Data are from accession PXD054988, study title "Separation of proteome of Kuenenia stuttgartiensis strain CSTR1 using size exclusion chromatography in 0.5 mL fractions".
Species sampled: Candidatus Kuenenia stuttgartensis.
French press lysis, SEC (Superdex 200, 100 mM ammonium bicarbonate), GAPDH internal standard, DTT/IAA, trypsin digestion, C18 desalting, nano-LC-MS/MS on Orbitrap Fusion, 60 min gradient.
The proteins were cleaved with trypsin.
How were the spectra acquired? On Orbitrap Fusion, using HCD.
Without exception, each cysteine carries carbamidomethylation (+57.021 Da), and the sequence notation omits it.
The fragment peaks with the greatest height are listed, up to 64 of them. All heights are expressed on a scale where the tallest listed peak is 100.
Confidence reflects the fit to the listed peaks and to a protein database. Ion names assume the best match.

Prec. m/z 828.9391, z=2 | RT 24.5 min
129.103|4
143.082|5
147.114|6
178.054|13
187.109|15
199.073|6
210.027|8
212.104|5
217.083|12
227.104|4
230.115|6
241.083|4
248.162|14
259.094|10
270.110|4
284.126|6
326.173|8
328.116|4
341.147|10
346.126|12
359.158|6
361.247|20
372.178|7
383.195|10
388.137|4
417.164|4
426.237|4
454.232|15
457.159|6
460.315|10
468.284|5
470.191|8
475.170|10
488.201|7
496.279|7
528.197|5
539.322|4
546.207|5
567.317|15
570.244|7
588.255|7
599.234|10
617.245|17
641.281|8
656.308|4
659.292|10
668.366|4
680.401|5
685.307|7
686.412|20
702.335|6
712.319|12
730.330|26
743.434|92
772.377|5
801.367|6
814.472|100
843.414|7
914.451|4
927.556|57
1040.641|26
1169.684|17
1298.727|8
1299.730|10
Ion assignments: 147.114 [y1] | 248.162 [y2] | 361.247 [y3] | 460.315 [y4] | 686.412 [y6] | 743.434 [y7] | 814.472 [y8] | 927.556 [y9] | 1040.641 [y10] | 1169.684 [y11] | 1298.727 [y12] | 143.082 [b2] | 230.115 [b3] | 359.158 [b4] | 488.201 [b5] | 617.245 [b6] | 730.330 [b7] | 843.414 [b8] | 914.451 [b9] | 129.103 [y1-H2O] | 212.104 [b3-H2O] | 341.147 [b4-H2O] | 470.191 [b5-H2O] | 599.234 [b6-H2O] | 712.319 [b7-H2O] | 702.335 [a7] | 199.073 [int. SE-H2O] | 217.083 [int. SE] | 227.104 [int. PE] | 241.083 [int. EE-H2O] | 259.094 [int. EE] | 284.126 [int. GPE] | 326.173 [int. PEV] | 328.116 [int. SEE-H2O] | 346.126 [int. SEE] | 372.178 [int. EEL] | 383.195 [int. GPEV] | 388.137 [int. EEE] | 417.164 [int. ASEE] | 475.170 [int. SEEE] | 1299.730 [y12 iso1]
Candidates, best first:
#1 AASEEELIAGPEVITK - 0.99
Modifications: none; Elemental formula: C72H121N17O27; Calculated monoisotopic mass: 1655.8618 Da; Intensity explained: 79%; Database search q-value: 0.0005; Measured neutral mass: 1655.864 Da